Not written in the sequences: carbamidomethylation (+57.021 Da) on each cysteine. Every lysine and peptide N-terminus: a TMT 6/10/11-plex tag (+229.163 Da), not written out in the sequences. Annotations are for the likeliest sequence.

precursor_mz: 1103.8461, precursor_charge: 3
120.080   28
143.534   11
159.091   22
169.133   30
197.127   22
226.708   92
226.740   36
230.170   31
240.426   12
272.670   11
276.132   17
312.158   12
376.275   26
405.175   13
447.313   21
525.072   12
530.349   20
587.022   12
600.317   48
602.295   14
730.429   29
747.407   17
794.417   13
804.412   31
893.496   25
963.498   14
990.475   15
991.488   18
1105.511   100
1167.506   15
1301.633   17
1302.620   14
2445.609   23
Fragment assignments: 376.275 (y1 +K), 447.313 (y2 +A), 794.417 (y5 +AEM(ox)), 600.317 (b4), 804.412 (b6 +FG), 990.475 (b7 +W), 1105.511 (b8 +D), 1301.633 (b10 +PV), 530.349 (y3-CH4SO), 730.429 (y5-CH4SO), 893.496 (y6-CH4SO), 169.133 (PV-CO internal), 197.127 (PV internal), 276.132 (FQ internal), 312.158 (DPV internal), 120.080 (imm F), 159.091 (imm W), 230.170 (whole tag), 991.488 (b7 M+1), 1302.620 (b10 M+1)
Possible peptides:
* GPTDFGWDPVFQPDGYDQTYAEM(ox)AK | 90%
Modifications: oxidation on M23
Theoretical neutral mass: 3308.5378 Da
Error: -6.4 ppm
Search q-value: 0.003
Precursor neutral mass: 3308.516 Da
Order not fixed by the main ion series: G1-D4, F5-G6, P9-V10, F11-Y20, A21-M23

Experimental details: Material from Arabidopsis thaliana was analysed. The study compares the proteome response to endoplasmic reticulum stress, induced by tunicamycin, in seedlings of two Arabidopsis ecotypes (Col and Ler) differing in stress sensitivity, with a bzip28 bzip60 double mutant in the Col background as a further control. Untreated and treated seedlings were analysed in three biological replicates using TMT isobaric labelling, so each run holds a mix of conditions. Recorded for this sample: material: whole seedlings. The proteins were cleaved with trypsin. MS instrument: Q Exactive | fragmentation: HCD.